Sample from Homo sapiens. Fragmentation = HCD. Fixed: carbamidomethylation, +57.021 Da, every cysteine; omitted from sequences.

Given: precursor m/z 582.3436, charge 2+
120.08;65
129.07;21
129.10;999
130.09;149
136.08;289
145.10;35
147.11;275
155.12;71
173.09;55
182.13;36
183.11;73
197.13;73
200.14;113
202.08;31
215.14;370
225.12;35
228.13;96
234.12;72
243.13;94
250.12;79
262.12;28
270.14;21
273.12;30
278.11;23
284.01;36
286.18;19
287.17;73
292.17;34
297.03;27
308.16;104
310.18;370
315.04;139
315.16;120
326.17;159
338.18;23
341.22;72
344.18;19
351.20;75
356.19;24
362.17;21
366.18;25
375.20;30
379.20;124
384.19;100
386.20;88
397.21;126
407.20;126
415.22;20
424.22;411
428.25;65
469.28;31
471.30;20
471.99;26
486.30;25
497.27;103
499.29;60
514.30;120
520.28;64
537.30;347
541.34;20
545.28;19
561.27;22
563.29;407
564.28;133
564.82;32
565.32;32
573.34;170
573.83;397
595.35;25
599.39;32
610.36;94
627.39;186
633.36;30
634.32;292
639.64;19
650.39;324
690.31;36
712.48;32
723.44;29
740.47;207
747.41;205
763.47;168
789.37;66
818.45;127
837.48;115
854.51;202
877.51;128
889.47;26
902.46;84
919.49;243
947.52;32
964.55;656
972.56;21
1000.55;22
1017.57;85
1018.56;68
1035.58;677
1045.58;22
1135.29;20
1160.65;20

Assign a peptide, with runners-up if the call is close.
KASNLLLNYK
Probability: 99%
Lower-ranked matches: none in contention

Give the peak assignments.
129.10 is y1-H2O, 130.09 is y1-NH3, 136.08 is immonium Y, 147.11 is y1, 182.13 is b2-H2O, 183.11 is b2-NH3, 200.14 is b2, 202.08 is int. SN, 228.13 is int. NL, 250.12 is int. NY-CO, 270.14 is b3-NH3, 273.12 is int. ASN, 278.11 is int. NY, 287.17 is b3, 292.17 is y2-H2O, 310.18 is y2, 315.16 is int. SNL, 341.22 is int. NLL, 384.19 is b4-NH3, 386.20 is int. ASNL, 407.20 is y3-NH3, 424.22 is y3, 428.25 is int. SNLL, 486.30 is a5, 497.27 is b5-NH3, 514.30 is b5, 520.28 is y4-NH3, 537.30 is y4, 573.34 is p-H2O^2, 573.83 is p-NH3^2, 610.36 is b6-NH3, 627.39 is b6, 633.36 is y5-NH3, 650.39 is y5, 723.44 is b7-NH3, 740.47 is b7, 763.47 is y6, 837.48 is b8-NH3, 854.51 is b8, 877.51 is y7, 947.52 is y8-NH3, 964.55 is y8, 1000.55 is b9-NH3, 1017.57 is b9, 1018.56 is y9-NH3, 1035.58 is y9

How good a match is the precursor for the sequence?
By calculation the m/z is 582.3428, which means an error of +1.4 ppm.